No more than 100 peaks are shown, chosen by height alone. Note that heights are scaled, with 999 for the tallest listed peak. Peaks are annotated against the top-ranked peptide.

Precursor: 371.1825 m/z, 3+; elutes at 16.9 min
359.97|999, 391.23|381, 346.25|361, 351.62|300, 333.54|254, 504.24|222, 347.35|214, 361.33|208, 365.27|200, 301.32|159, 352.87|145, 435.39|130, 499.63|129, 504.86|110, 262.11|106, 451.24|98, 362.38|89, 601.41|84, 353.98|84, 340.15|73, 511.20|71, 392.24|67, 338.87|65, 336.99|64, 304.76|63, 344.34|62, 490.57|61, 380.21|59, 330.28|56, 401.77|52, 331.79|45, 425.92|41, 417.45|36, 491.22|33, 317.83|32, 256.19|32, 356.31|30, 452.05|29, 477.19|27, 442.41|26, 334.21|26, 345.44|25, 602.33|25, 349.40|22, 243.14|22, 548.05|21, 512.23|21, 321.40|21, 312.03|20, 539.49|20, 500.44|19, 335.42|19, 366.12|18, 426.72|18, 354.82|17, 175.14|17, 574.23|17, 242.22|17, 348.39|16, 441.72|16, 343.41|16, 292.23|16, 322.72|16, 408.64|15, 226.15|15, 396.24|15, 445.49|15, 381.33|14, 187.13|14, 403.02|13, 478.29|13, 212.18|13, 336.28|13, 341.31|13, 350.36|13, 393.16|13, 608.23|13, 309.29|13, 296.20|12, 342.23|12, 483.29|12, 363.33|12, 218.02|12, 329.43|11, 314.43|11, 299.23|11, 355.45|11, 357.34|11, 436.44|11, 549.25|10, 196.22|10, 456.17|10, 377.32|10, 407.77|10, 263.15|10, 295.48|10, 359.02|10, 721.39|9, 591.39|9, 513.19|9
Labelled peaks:
y2 262.11
y3 391.23
y4 504.24
y5 601.41
y5++ 301.32
y7++ 435.39
y8++ 499.63
y8+++ 333.54
b2 243.14
b3 380.21
b4 511.20
b4++ 256.19
b5++ 304.76
b6++ 361.33
prec-H2O+++ 365.27
b3 M+1 381.33
y3 M+1 392.24
b4 M+1 512.23
y5 M+1 602.33
Likeliest peptide: NQHMPLESR (prob. 99%)
Modified residues: none
Explained intensity: 36%
Bond coverage: 7 of 8
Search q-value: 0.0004
Residues the ladder does not order: S8-R9

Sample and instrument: The fragmentation method was CID, and the measurements were made on Orbitrap Fusion ETD. Low-resolution MS/MS; allow 0.5 m/z on fragment masses. Source: synthetic peptides.